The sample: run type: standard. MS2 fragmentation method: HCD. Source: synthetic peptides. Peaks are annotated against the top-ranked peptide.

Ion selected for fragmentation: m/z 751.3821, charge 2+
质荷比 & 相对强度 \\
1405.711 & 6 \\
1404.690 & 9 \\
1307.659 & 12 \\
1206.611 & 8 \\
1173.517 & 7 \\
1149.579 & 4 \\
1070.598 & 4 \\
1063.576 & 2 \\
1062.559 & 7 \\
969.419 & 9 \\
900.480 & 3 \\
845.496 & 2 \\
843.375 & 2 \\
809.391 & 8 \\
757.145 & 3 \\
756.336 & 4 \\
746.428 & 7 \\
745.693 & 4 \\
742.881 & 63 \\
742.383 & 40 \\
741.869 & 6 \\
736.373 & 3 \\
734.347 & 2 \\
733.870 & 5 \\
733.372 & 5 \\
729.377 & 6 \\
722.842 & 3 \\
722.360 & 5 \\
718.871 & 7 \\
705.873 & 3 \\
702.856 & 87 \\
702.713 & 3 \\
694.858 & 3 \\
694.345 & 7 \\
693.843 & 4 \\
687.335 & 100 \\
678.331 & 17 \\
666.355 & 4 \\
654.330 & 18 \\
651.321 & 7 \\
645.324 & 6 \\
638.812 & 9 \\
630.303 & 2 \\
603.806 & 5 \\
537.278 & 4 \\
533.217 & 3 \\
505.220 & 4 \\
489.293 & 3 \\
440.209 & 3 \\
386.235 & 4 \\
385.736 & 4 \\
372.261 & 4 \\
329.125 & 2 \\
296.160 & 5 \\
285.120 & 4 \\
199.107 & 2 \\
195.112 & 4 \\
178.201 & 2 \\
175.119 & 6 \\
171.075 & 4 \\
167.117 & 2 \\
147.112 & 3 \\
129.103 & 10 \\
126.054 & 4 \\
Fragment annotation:
ion	m/z
y1-18	129.103
y1	147.112
a2	167.117
b2	195.112
int(PT)	199.107
b3	296.160
b5	440.209
y3	489.293
y11^2+	603.806
y12-18^2+	645.324
y12^2+	654.330
b13^2+	678.331
y13-18^2+	693.843
y13-17^2+	694.345
y13^2+	702.856
p-18^2+	742.383
p-17^2+	742.881
y6	746.428
b8	756.336
b9	843.375
y7	845.496
y9	1062.559
y10	1149.579
y11	1206.611
y12	1307.659
y13	1404.690
Candidate: PPTGSGC[+57.0215]VSGLWRK [99%]
Mods: carbamidomethylation on C7; Monoisotopic mass: 1500.7507 Da; Precursor error: -0.7 ppm; Explained intensity: 56%; Bonds covered: 10 of 13; Neutral mass: 1500.750 Da